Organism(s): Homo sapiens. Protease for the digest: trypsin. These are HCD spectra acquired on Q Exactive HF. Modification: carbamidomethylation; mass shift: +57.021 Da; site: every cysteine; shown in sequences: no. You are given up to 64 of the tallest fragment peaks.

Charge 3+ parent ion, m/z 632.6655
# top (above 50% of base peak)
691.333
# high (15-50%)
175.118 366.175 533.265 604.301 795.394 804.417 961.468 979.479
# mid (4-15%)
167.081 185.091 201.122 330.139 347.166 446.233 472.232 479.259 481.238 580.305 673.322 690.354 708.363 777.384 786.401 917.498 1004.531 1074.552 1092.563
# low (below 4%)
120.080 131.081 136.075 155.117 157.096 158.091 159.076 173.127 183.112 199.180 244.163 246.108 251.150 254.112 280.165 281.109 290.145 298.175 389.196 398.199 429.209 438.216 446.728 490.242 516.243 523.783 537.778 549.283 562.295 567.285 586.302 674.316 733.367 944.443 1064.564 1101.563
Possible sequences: no confident match
Observed mass: 1894.975 Da